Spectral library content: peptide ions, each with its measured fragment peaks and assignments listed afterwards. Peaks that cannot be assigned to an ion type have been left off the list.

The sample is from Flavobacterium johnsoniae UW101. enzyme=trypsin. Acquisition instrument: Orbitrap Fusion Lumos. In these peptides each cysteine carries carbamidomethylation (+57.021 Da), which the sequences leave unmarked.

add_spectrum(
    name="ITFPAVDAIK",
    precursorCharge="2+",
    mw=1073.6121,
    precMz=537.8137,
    MZ=np.array([120.080,129.102,147.113,169.097,187.144,197.128,215.139,221.128,249.124,331.235,344.196,357.214,383.193,430.748,446.263,454.230,545.331,567.315,616.370,713.420,860.489,961.538]),
    height=np.array([74,10,11,5,45,39,27,11,7,12,11,43,8,12,8,17,8,7,13,100,28,18]),
    assignment=["imm(F)","y1-H2O","y1","PA internal","a2","b2-H2O","b2","TF-CO internal","TF internal","y3","b3-H2O","y7(2+)","PAVD internal","y8(2+)","y4","PAVDA internal","y5","PAVDAI internal","y6","y7","y8","y9"]
)
Conf.: near certain

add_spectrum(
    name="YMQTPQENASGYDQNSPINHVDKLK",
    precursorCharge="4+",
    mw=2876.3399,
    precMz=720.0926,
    MZ=np.array([212.102,226.082,226.119,230.114,244.092,260.197,267.116,295.111,355.161,423.170,469.205,524.218,540.242,632.854,633.356,688.370,696.886,739.448,745.885,754.398,835.925,836.433,853.488,864.438,878.374,899.450,907.957,943.474,943.974,1000.495,1063.626,1065.016,1150.659,1264.700]),
    height=np.array([13,15,26,21,19,16,57,18,20,21,20,29,29,16,19,22,21,23,17,51,13,24,21,63,18,21,100,25,34,20,69,14,27,23]),
    assignment=["QT-H2O internal","EN-H2O internal","PQ internal","QT internal","EN internal","y2","a2","b2","PQE internal","b3","PQEN internal","b4","PQENA internal","y11(2+)","y11(2+) M+1","y12-NH3(2+)","y12(2+)","y6","y13-NH3(2+)","y13(2+)","y14(2+)","y14(2+) M+1","y7","y15(2+)","b7","y16-NH3(2+)","y16(2+)","y17(2+)","y17(2+) M+1","y18(2+)","y9","y19(2+)","y10","y11"]
)
Conf.: near certain

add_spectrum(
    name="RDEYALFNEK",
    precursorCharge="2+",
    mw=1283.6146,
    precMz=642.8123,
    MZ=np.array([120.080,129.102,130.085,136.075,147.112,244.092,258.144,262.118,276.155,373.171,390.198,401.177,537.266,564.240,607.282,634.302,635.277,720.366,731.335,748.360,867.434,895.428,981.474,992.450,1009.471,1110.516,1138.511]),
    height=np.array([43,30,19,9,39,11,31,13,22,16,23,9,13,10,8,24,50,37,7,100,46,70,14,7,58,29,28]),
    assignment=["imm(F)","y1-H2O","y1-NH3","imm(Y)","y1","NE internal","y2-H2O","FN internal","y2","y3-NH3","y3","b3","y4","b4","a5","p-NH3(2+)","b5","a6","b6-NH3","b6","a7","b7","a8","b8-NH3","b8","y9-H2O","b9"]
)
Conf.: near certain

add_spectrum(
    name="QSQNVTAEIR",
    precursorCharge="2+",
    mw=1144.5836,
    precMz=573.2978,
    MZ=np.array([173.128,175.118,188.102,198.087,201.123,216.097,288.202,327.129,417.245,440.189,441.173,488.282,540.241,564.294,589.329,688.397,785.412,802.441,930.497,1017.527]),
    height=np.array([25,34,10,20,11,14,54,12,9,9,12,26,13,62,100,31,10,45,31,14]),
    assignment=["VT-CO internal","y1","a2","b2-H2O","VT internal","b2","y2","b3-NH3","y3","b4-H2O","b4-NH3","y4","b5-NH3","p-H2O(2+)","y5","y6","y7-NH3","y7","y8","y9"]
)
Conf.: near certain

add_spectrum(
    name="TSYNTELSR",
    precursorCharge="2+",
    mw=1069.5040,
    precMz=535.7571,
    MZ=np.array([136.075,161.092,175.118,189.086,215.139,216.097,243.133,262.150,278.113,334.139,351.182,375.234,433.206,504.276,605.323,701.355,702.341,719.365,864.416,865.403,882.427,951.447,952.440,969.458]),
    height=np.array([90,46,15,33,10,5,7,12,12,13,6,22,7,25,61,14,29,100,7,17,98,5,5,26]),
    assignment=["imm(Y)","a2","y1","b2","EL-CO internal","NT internal","EL internal","y2","YN internal","b3-H2O","y6-H2O(2+)","y3","y7-NH3(2+)","y4","y5","y6-H2O","y6-NH3","y6","y7-H2O","y7-NH3","y7","y8-H2O","y8-NH3","y8"]
)
Conf.: near certain

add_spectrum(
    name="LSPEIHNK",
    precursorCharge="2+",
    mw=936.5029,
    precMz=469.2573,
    MZ=np.array([110.071,129.102,147.112,173.128,199.107,201.123,227.102,261.155,360.688,369.201,398.214,412.714,477.243,511.298,640.338,737.393,807.405]),
    height=np.array([20,43,8,53,17,29,24,30,13,100,31,12,13,26,34,57,10]),
    assignment=["imm(H)","y1-H2O","y1","a2","PE-CO internal","b2","PE internal","y2","y6-NH3(2+)","y6(2+)","y3","y7(2+)","PEIH internal","y4","y5","y6","y7-NH3"]
)
Conf.: near certain